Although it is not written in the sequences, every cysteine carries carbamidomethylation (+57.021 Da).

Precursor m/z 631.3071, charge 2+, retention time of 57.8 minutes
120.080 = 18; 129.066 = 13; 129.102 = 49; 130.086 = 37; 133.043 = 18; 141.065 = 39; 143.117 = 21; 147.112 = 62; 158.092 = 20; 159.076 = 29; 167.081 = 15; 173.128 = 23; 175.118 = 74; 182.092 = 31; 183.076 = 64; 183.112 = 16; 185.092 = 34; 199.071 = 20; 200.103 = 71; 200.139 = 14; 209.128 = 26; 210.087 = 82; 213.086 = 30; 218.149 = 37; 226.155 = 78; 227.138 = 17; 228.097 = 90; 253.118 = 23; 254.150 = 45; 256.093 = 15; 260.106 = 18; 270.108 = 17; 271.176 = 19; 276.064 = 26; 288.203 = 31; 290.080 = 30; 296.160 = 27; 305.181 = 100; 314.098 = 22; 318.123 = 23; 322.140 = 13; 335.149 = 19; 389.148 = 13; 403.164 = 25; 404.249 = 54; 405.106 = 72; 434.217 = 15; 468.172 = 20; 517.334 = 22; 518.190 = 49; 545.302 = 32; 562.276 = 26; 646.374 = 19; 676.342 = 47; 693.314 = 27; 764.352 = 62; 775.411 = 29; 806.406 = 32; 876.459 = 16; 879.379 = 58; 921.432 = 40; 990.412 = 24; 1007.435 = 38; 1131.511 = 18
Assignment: [Delta:H(2)C(2)]-NSLDCEIVSAK [0.85]; other [0.15]
Mass error: -1.9 ppm
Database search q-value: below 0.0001
Neutral mass: 1260.600 Da
Order not shown by the fragments: none
Peak identities:
- 305.181: y3
- 228.097: b2
- 210.087: b2-H2O
- 405.106: int DCE
- 200.103: a2
- 147.112: y1
- 404.249: y4
- 129.102: y1-H2O
- 518.190: int LDCE
- 921.432: y8
- 141.065: b1
- 130.086: y1-NH3
- 218.149: y2
- 806.406: y7
- 403.164: int CEI
- 517.334: y5
- 646.374: y6
- 133.043: Imm-C(cam)
- 200.139: y2-H2O
- 389.148: int LDC

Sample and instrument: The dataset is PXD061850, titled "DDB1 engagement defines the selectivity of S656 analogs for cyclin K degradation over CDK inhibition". organism=Homo sapiens. Recorded for this sample: strain: OCI-AML5; material: cells. The protease here was trypsin. How were the spectra acquired? On Q Exactive HF, using HCD.